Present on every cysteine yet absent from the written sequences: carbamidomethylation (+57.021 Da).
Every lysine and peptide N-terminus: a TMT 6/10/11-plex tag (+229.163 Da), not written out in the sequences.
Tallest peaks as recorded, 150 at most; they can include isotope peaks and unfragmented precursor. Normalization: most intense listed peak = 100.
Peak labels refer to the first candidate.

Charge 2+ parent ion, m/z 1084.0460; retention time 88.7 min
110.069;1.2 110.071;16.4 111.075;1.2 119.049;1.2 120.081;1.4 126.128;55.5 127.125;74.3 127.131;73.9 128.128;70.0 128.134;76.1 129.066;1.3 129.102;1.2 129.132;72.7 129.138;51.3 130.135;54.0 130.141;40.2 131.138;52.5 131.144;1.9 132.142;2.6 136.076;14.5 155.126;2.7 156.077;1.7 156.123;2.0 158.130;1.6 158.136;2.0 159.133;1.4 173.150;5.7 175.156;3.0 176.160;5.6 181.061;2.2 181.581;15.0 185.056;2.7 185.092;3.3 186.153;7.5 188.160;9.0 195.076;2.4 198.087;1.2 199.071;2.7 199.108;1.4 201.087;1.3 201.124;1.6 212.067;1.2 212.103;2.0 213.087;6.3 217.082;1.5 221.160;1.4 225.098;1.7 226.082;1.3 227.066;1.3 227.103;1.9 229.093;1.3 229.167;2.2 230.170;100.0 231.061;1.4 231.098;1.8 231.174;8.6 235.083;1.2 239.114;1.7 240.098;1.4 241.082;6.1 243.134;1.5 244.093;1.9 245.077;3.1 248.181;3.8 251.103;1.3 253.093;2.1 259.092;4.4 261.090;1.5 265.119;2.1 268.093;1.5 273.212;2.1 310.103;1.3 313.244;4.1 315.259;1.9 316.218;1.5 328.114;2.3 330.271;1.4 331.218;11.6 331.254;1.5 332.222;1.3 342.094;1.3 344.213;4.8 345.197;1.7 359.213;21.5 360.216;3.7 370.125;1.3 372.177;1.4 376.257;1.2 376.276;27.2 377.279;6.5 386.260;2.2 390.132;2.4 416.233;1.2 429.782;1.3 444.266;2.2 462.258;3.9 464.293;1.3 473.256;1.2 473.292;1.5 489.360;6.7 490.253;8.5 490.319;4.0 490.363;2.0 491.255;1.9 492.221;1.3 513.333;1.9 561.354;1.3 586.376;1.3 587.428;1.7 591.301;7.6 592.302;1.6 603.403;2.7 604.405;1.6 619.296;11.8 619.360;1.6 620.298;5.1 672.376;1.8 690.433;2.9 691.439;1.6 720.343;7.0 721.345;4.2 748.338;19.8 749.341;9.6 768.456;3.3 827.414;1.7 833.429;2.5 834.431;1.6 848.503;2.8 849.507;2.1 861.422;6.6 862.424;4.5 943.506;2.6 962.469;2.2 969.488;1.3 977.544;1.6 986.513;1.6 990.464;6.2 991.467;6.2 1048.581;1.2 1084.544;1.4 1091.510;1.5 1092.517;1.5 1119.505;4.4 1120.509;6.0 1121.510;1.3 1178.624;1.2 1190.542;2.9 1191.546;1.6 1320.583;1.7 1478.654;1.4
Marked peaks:
376.28,y1
489.36,y2
603.40,y3
690.43,y4
848.50,y6
977.54,y7
1048.58,y8
359.21,b1
490.25,b2
619.30,b3
748.34,b4
861.42,b5
990.46,b6
1119.51,b7
1190.54,b8
586.38,y3-NH3
331.22,a1
462.26,a2
591.30,a3
720.34,a4
833.43,a5
962.47,a6
1091.51,a7
372.18,int EEL
390.13,int MEE
230.17,cleaved tag
126.13,reporter
127.13,reporter
127.13,reporter
128.13,reporter
128.13,reporter
129.13,reporter
129.14,reporter
130.14,reporter
130.14,reporter
131.14,reporter
131.14,reporter
132.14,reporter+i
231.17,cleaved tag+i
332.22,a1+i
360.22,b1+i
377.28,y1+i
490.36,y2+i
491.26,b2+i
592.30,a3+i
604.41,y3+i
620.30,b3+i
691.44,y4+i
721.35,a4+i
749.34,b4+i
834.43,a5+i
849.51,y6+i
862.42,b5+i
991.47,b6+i
1092.52,a7+i
1120.51,b7+i
1121.51,b7+2i
1191.55,b8+i
Best hit: EMEELEEAEGTSNLK (very strong)
Molecular formula: C85[13C]8H153N19[15N]2O35S; Intensity explained: 80%; Residues the ladder does not order: G10-T11

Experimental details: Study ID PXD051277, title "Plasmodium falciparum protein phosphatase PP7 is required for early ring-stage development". Biological source: Plasmodium falciparum 3D7. Recorded for this sample: strain: 3D7 DiCre PP7-HA:loxP; material: schizonts (saponin-lysed parasite pellet); medium: RPMI 1640 with Albumax II in human erythrocytes; extract: SMOAC phosphopeptide enrichment, basic reversed-phase fractionation; tmt channels: vehicle (DMSO) vs rapamycin-induced PP7 disruption, 5 each; fraction: fraction 4. Proteins were cut into peptides with trypsin. Fragment spectra were generated by HCD and measured on Orbitrap Eclipse.